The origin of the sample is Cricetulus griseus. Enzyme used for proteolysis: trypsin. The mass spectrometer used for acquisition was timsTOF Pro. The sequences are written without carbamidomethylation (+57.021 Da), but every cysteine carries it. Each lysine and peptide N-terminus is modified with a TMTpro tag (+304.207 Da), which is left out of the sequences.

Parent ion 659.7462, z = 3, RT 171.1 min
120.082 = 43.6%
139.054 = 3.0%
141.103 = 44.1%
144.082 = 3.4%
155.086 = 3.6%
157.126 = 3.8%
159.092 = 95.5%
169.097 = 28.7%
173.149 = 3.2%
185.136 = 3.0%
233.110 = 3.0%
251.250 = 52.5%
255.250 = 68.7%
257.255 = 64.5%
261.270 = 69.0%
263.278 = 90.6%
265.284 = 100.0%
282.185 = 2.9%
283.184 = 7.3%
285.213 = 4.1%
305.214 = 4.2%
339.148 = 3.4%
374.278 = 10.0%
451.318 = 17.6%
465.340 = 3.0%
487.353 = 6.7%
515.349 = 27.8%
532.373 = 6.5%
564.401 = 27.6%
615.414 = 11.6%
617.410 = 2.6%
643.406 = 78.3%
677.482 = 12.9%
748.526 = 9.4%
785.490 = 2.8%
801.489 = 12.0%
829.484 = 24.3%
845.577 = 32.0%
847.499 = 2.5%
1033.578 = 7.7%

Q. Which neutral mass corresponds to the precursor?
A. The m/z less the proton mass (1.00728), all multiplied by 3, is 1976.217 Da.

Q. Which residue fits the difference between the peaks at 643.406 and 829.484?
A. The residue mass of tryptophan (W) is 186.079, which matches the gap of 186.078.

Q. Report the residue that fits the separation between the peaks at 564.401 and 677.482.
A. Between the peaks lies a gap of 113.081, matching leucine or isoleucine (L/I), for which the residue mass is 113.084.

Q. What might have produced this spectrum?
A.
* PLQWFGVPAILK | very strong

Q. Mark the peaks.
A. 120.08 = immonium F | 141.10 = internal PA-CO | 159.09 = immonium W | 169.10 = internal PA | 305.21 = tag ion | 451.32 = y1 | 487.35 = a2 | 515.35 = b2 | 564.40 = y2 | 615.41 = a3 | 643.41 = b3 | 677.48 = y3 | 748.53 = y4 | 801.49 = a4 | 829.48 = b4 | 845.58 = y5 | 1033.58 = b6

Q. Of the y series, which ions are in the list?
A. y1, y2, y3, y4 and y5.

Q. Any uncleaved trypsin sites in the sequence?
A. There are none.

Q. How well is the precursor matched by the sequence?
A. Theoretical m/z 659.7442; mass error +3.0 ppm.